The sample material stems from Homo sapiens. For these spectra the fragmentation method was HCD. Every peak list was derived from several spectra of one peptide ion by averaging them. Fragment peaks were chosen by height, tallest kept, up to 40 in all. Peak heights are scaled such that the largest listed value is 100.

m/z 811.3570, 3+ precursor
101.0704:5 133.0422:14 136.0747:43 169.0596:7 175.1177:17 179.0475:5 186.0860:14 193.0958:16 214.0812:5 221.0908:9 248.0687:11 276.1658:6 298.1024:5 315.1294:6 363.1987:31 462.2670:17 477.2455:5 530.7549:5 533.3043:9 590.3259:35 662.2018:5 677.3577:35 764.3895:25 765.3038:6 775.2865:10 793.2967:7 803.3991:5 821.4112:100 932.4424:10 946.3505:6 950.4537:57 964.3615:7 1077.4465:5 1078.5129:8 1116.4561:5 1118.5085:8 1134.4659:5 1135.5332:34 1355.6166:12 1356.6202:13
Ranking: {"SC(+57.02)GTGC(+57.02)GIGGGIGYGQEGSSGAVSTR": "99%"}
Calculated monoisotopic mass: 2431.0492 Da; Backbone bonds with an ion: 17 of 25; Order not shown by the fragments: S1-C2, G3-I8
Peak assignments: 175.1177 is y1+ | 276.1658 is y2+ | 363.1987 is y3+ | 462.2670 is y4+ | 533.3043 is y5+ | 590.3259 is y6+ | 677.3577 is y7+ | 764.3895 is y8+ | 821.4112 is y9+ | 950.4537 is y10+ | 1078.5129 is y11+ | 1135.5332 is y12+ | 1355.6166 is y14+ | 248.0687 is b2+ | 793.2967 is b8+ | 964.3615 is b11+ | 1077.4465 is b12+ | 1134.4659 is b13+ | 803.3991 is y9-H2O+ | 932.4424 is y10-H2O+ | 530.7549 is y11-H2O++ | 1118.5085 is y12-NH3+ | 662.2018 is b7-H2O+ | 775.2865 is b8-H2O+ | 946.3505 is b11-H2O+ | 1116.4561 is b13-H2O+ | 765.3038 is a8+ | 186.0860 is internal-GQ | 193.0958 is internal-GY-CO | 221.0908 is internal-GY | 315.1294 is internal-GQE | 101.0704 is imm Q | 133.0422 is imm C(cam) | 136.0747 is imm Y | 1356.6202 is y14+ isotope